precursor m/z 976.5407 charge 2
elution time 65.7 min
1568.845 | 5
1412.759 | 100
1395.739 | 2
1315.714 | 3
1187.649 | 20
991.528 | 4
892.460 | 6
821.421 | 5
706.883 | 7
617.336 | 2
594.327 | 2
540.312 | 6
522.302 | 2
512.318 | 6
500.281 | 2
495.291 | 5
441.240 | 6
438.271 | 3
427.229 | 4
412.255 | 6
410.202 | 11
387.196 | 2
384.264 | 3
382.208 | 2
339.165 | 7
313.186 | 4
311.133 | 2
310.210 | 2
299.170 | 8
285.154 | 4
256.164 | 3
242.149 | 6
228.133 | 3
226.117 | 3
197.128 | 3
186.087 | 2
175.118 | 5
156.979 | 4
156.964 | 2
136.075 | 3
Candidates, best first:
1) AALQGVPGAPVVAGFTGGLGGR, confident, 99%
Cleavages seen: 11 of 21; Stretches of unproven order: A1-L3, G8-A9, P10-V11, G14-F15, T16-G21
Labelled peaks: y16+ 1412.759, y13+ 1187.649, internal-LQG 299.170, y16++ 706.883, b5+ 441.240, internal-LQ 242.149, a6+ 512.318, y10+ 892.460, b6+ 540.312, y9+ 821.421, y18+ 1568.845, y1+ 175.118, internal-ALQ 313.186, y11+ 991.528, internal-QGV 285.154, internal-VAG 228.133, internal-VP 197.128, y15+ 1315.714, internal-PGA 226.117, b3+ 256.164, y16-NH3+ 1395.739, internal-QG 186.087, b6-H2O+ 522.302, y7+ 617.336, y13++ 594.327, internal-QGVP 382.208

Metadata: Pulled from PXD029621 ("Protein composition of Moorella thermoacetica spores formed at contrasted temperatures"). The material is from Moorella thermoacetica ATCC 39073. Conditions of this sample: strain: ATCC 39073; material: spores; treatment: sporulation at 55 °C; medium: meat liver agar; extract: total spore protein extract. For digestion, trypsin was used. For these measurements the instrument was Exactive Plus and fragmentation was done by HCD.